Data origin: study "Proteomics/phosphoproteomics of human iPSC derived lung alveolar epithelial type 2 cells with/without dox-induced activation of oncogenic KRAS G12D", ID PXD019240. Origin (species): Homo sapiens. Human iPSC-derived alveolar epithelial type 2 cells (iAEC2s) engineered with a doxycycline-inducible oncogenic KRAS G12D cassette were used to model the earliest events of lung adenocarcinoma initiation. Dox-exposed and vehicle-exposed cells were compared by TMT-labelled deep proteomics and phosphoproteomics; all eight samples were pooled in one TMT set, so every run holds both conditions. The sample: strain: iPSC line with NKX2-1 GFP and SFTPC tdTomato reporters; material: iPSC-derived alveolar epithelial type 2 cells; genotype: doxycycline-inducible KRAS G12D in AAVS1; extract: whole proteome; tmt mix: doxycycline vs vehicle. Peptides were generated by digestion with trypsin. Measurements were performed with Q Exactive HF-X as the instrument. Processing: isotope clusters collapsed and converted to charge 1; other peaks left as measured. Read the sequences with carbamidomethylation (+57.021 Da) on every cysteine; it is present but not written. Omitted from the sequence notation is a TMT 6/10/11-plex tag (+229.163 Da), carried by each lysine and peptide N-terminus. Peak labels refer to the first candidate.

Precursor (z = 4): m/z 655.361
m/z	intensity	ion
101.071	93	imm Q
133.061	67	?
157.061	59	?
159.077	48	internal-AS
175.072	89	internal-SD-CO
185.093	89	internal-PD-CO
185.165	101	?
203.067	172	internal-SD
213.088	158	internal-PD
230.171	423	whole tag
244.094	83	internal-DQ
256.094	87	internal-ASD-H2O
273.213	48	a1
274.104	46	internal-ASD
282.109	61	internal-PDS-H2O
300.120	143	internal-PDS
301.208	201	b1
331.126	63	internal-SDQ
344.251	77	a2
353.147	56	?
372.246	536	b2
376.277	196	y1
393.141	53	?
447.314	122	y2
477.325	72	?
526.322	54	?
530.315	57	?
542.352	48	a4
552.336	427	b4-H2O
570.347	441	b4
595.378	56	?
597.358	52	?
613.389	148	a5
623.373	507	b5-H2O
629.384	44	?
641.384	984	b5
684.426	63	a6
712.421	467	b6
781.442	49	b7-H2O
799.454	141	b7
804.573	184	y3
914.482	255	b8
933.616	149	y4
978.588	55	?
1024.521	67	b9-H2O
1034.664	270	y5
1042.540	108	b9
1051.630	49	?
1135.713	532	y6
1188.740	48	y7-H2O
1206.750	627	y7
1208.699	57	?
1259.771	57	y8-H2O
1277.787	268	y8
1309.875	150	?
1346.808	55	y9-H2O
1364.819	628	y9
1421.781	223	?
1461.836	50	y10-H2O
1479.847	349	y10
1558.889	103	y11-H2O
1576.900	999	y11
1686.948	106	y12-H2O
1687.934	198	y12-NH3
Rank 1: AAPTAASDQPDSAATTEKAK
Estimated confidence: 0.99
Next best: n/a
Chemical formula: C103[13C]12H191N26[15N]3O39
Backbone bonds with an ion: 18 of 19
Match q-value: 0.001
Observed mass: 2617.415 Da